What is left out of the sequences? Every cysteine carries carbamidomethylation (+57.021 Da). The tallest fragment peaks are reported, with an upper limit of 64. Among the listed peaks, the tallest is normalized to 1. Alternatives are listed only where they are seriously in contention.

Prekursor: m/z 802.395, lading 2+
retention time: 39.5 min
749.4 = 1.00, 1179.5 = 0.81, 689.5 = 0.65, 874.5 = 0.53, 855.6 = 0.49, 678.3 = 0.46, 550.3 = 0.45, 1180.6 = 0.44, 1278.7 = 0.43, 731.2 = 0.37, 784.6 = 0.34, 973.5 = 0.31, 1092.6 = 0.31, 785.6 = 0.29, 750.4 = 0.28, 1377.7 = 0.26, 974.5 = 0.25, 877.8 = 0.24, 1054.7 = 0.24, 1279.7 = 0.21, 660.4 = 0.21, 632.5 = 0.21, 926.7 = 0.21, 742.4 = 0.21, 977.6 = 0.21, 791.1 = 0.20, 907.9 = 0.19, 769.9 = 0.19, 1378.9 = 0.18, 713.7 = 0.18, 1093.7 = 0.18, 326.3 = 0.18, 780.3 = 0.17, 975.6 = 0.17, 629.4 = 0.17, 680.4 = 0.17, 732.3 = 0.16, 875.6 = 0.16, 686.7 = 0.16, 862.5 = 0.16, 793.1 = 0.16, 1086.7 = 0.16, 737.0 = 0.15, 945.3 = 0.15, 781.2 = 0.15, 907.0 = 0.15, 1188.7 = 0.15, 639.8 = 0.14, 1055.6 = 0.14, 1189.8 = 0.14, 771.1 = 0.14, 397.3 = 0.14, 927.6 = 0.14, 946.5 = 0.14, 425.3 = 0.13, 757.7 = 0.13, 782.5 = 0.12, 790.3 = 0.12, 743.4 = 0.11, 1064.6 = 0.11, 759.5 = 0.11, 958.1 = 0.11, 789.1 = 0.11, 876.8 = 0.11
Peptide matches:
- IIVVSDDIAQDEMR [99%]
PTMs: none
Formula: C67H114N18O25S
Intensity explained: 53%
Bonds covered: 9 of 13
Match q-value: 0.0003
Measured neutral mass: 1602.775 Da
Residues whose order the peaks leave open: D11-R14
Interpreted peaks: 326.3 = b3, 397.3 = a4, 425.3 = b4, 550.3 = y4, 678.3 = y5, 689.5 = y12^2+, 742.4 = b7, 743.4 = b7 iso1, 749.4 = y6, 750.4 = y6 iso1, 855.6 = b8, 862.5 = y7, 926.7 = b9, 927.6 = b9 iso1, 977.6 = y8, 1054.7 = b10, 1055.6 = b10 iso1, 1092.6 = y9, 1093.7 = y9 iso1, 1179.5 = y10, 1180.6 = y10 iso1, 1278.7 = y11, 1279.7 = y11 iso1, 1377.7 = y12, 1378.9 = y12 iso1

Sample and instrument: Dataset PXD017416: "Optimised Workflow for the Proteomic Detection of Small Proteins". Organism of origin: Bacillus subtilis subsp. subtilis str. 168. Recorded for this sample: strain: 168 trp+; material: cells (intracellular proteins); extract: Arg-C digest; method: LTQ Orbitrap Elite, CID. MS/MS fragmentation: CID. Low-resolution MS/MS; allow 0.5 m/z on fragment masses.